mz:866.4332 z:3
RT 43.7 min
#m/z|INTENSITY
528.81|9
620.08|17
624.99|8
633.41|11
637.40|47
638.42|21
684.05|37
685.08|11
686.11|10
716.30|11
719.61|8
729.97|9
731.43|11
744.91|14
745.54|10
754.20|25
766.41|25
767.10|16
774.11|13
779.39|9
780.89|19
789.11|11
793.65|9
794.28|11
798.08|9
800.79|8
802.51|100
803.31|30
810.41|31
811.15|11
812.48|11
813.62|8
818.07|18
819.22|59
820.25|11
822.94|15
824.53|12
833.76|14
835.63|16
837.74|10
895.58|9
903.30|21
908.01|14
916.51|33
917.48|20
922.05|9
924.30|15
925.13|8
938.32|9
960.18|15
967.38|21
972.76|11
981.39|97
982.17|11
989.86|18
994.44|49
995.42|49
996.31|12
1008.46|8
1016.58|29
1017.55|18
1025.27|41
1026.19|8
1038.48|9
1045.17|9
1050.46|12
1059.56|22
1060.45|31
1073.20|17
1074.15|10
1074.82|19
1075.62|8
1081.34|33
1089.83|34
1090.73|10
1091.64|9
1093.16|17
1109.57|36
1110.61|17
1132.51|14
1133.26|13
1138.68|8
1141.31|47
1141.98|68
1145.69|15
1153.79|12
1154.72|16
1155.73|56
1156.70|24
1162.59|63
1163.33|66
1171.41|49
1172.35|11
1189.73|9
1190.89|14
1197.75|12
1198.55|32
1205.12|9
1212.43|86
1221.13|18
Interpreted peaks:
m/z 637.40: y4
m/z 766.41: y5 +E
m/z 895.58: y6 +E
m/z 994.44: y7 +V
m/z 1109.57: y8 +D
m/z 819.22: y12++
m/z 1025.27: y16++
m/z 684.05: y16+++
m/z 1089.83: y17++ +E
m/z 1171.41: y18++ +Y
m/z 744.91: b12++
m/z 802.51: b13++ +D
m/z 916.51: b15++ +VE
m/z 981.39: b16++ +E
m/z 1155.73: b18++ +WY
m/z 1212.43: b19++ +I
m/z 638.42: y4 13C
m/z 1110.61: y8 13C
First choice: [Carbamidomethyl]-AQYEALVETNRRDVEEWYIR (leaning)
Measured neutral mass: 2596.278 Da

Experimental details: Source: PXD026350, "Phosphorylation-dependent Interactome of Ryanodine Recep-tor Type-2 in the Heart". The sample was sourced from Mus musculus. The sample: material: heart ventricle lysate. The digest was prepared with trypsin. Instrument: LTQ Orbitrap Discovery, CID. Fragment tolerance: 0.5 m/z.